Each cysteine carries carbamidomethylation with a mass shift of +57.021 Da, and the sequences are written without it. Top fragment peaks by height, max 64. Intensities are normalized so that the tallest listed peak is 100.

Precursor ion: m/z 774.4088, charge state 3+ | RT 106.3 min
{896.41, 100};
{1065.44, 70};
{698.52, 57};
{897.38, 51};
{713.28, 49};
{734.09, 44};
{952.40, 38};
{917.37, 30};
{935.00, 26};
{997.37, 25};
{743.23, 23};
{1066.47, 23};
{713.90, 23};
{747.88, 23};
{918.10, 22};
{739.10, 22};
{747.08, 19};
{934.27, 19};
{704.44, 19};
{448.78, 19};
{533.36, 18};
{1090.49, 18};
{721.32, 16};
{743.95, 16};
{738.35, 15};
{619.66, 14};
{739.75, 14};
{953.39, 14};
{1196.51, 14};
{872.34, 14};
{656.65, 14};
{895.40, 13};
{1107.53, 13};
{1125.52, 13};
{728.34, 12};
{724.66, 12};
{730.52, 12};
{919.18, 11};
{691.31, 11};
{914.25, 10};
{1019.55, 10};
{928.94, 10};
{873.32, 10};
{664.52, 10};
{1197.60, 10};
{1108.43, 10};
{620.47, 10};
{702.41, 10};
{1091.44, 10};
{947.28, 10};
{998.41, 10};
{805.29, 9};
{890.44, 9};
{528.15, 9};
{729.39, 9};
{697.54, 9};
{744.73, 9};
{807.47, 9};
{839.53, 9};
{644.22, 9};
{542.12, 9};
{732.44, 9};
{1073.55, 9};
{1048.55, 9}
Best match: LVTR[Label:13C(6)]EEFAIMQTPAGELYDK[Label:2H(4)]
Confidence: confident
Could also be: nothing close
PTMs: a heavy SILAC label on R4 and a SILAC label on K20 | Formula: C97[13C]6H159[2H]4N25O33S | Precursor mass error: +1.2 ppm | Protein match: Stalled ribosome sensor GCN1 (GCN1, Q92616) | Stretches of unproven order: L1-A8, P13-A14, G15-E16, L17-K20
Interpreted peaks:
448.78	y8++
533.36	b9++
542.12	y4
713.28	b12++
728.34	y6
890.44	b16++
896.41	y8
897.38	y8 13C
952.40	b8
953.39	b8 13C
997.37	y9
998.41	y9 13C
1065.44	b9
1066.47	b9 13C
1125.52	y10
1196.51	b10
1197.60	b10 13C

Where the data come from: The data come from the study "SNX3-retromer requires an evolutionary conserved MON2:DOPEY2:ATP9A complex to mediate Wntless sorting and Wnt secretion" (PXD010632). The biological material was derived from Homo sapiens. Sample conditions: strain: RPE-1; material: cell lysate; extract: GFP nanotrap immunoprecipitation; silac channels: GFP (light), GFP-SNX3 (medium), GFP-SNX12 (heavy). Proteolysis was carried out with trypsin. Mass spectrometer LTQ Orbitrap Velos, fragmentation CID. MS2 resolution: low (0.5 m/z tolerance).